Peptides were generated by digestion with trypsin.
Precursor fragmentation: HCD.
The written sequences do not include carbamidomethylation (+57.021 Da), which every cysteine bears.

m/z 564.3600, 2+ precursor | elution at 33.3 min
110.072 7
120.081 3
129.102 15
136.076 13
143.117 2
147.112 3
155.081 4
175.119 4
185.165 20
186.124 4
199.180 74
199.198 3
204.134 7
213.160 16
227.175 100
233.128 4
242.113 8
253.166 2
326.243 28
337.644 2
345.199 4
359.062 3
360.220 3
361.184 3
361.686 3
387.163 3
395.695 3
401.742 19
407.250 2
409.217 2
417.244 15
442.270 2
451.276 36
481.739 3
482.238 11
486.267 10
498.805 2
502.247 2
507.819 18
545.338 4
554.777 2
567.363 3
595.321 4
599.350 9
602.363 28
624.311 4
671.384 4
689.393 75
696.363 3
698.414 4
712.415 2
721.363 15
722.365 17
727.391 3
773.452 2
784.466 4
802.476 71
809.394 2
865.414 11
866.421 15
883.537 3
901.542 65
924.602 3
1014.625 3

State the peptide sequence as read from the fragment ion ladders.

Precursor record: m/z 564.3600 | charge 2+ | neutral mass 1126.705 Da.

y series, reading in from the C-terminus, initial value water plus a proton (19.018):
y1 147.112: +128.094 = K
y2 204.134: +57.022 = G
y 360.220: +156.086 = a gap, perhaps R, or G + V
y 417.244: +57.024 = G
y 545.338: +128.094 = K
y 602.363: +57.025 = G
y 689.393: +87.030 = S
y 802.476: +113.083 = L/I
y 901.542: +99.066 = V
y 1014.625: +113.083 = L/I
Delta (MH+ - last y): 113.09 = L/I

With a proton (1.007) as the starting point, the b ladder from the N-terminus reads:
b2 227.175: +226.168 = tentatively L/I + L/I
b3 326.243: +99.068 = V

What the steps support is LLVLSGKG[156.086]GK; they leave the rest open. L = Leu or Ile.

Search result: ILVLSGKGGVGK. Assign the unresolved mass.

156.086 Da is GV, whose residues add up to 156.090.
Its calculated mass is 1126.707 Da, and the precursor gives 1126.705.

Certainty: very strong
Peak labels: b2 227.175, y8 689.393, a2 199.180, y9 802.476, y10 901.542, y10(2+) 451.276, b3 326.243, y7 602.363, internal LV-CO 185.165, y9(2+) 401.742, y11(2+) 507.819, internal LV 213.160, y1-H2O 129.102, y5 417.244, y2 204.134, y9-H2O 784.466, y6 545.338, y8(2+) 345.199, y2-H2O 186.124, y8-H2O 671.384, y10-H2O 883.537, y11 1014.625, y1 147.112, y4 360.220, y10-H2O(2+) 442.270